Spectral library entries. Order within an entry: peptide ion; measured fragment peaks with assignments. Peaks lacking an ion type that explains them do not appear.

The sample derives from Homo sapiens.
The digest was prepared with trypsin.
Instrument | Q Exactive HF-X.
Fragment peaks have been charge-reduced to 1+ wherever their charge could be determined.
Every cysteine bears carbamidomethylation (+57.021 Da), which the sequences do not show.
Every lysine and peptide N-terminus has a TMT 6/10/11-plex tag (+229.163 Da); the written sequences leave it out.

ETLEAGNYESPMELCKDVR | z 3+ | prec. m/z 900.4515
102.055	5 (imm. E),
112.087	3 (imm. R-NH3),
136.076	35 (imm. Y),
158.093	3 (y1-NH3),
167.082	2 (SP-H2O internal),
172.072	2 (GN internal),
175.120	24 (y1),
185.093	3 (SP internal),
187.145	3 (TL-CO internal),
201.106	2 (PM-CO internal),
215.140	4 (TL internal),
229.101	2 (PM internal),
230.171	46 (tag ion),
243.110	3 (AGN internal),
257.162	4 (y2-NH3),
274.188	100 (y2),
293.114	3 (YE internal),
331.219	9 (a1),
358.145	4 (PME internal),
359.214	17 (b1),
389.215	2 (y3),
432.267	3 (a2),
460.262	14 (b2),
473.294	2 (KD internal),
545.352	4 (a3),
555.336	2 (b3-H2O),
573.347	14 (b3),
633.324	2 (CKD internal),
674.395	4 (a4),
702.390	30 (b4),
746.408	4 (LCKD internal),
773.427	14 (b5),
830.449	14 (b6),
889.481	2 (y5-NH3),
906.506	4 (y5),
916.497	4 (a7),
944.492	24 (b7),
1019.591	9 (y6),
1079.561	2 (a8),
1107.556	9 (b8),
1148.637	3 (y7),
1236.597	7 (b9),
1279.676	3 (y8),
1323.631	5 (b10),
1359.705	4 (y9-NH3),
1376.727	23 (y9),
1463.760	18 (y10),
1592.799	3 (y11),
1755.866	2 (y12),
1926.931	2 (y14),
1997.967	4 (y15),
2409.157	4 (b17-NH3),
2426.170	13 (b17),
2699.351	37 (prec)
Conf.: 99%

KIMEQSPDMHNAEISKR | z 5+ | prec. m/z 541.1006
101.071	5 (imm. Q),
104.053	10 (imm. M),
110.072	77 (imm. H),
112.087	5 (imm. R-NH3),
158.093	9 (y1-NH3),
175.119	42 (y1),
230.171	91 (tag ion),
559.435	8 (a1),
587.430	10 (b1),
602.385	8 (y3-NH3),
672.518	7 (a2),
685.879	5 (b8-NH3²⁺),
700.514	13 (b2),
732.495	14 (y4),
803.561	5 (a3),
831.555	22 (b3),
932.577	23 (y6),
960.598	46 (b4),
1029.592	9 (y7-NH3),
1046.619	89 (y7),
1060.663	17 (a5),
1088.656	42 (b5),
1147.691	12 (a6),
1157.678	9 (b6-H2O),
1175.688	44 (b6),
1183.678	67 (y8),
1314.717	25 (y9),
1387.770	100 (b8),
1429.742	11 (y10),
1518.813	6 (b9),
1526.800	17 (y11),
1769.910	5 (b11)
Conf.: 99%

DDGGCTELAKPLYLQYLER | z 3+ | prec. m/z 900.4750
101.071	7 (imm. Q),
102.055	6 (imm. E),
112.087	4 (imm. R-NH3),
133.043	3 (imm. C(cam)),
136.076	22 (imm. Y),
158.093	5 (y1-NH3),
175.120	37 (y1),
183.150	4 (PL-CO internal),
211.145	5 (PL internal),
215.140	3 (EL-CO internal),
230.171	100 (tag ion),
242.151	3 (LQ internal),
243.135	3 (EL internal),
249.161	3 (LY-CO internal),
277.156	2 (LY internal),
304.163	3 (y2),
345.198	13 (b1),
374.208	7 (PLY internal),
405.214	4 (YLQ internal),
417.247	3 (y3),
429.303	3 (AK internal),
460.226	28 (b2),
517.248	3 (b3),
542.388	2 (LAK internal),
574.269	5 (b4),
580.311	4 (y4),
706.305	3 (a5),
708.369	4 (y5),
734.301	7 (b5),
821.454	7 (y6),
835.349	4 (b6),
936.397	4 (a7),
946.381	2 (b7-H2O),
964.392	16 (b7),
984.518	7 (y7),
1077.475	9 (b8),
1097.604	3 (y8),
1148.514	11 (b9),
1194.656	53 (y9),
1477.778	16 (a10),
1505.772	45 (b10),
1551.915	11 (y10),
1622.953	9 (y11),
1687.913	3 (a12),
1715.910	10 (b12),
1736.036	7 (y12),
1850.981	4 (a13),
1878.973	10 (b13),
1992.062	9 (b14),
2120.118	8 (b15),
2240.202	12 (y17),
2355.236	5 (y18),
2699.421	94 (prec)
Conf.: 99%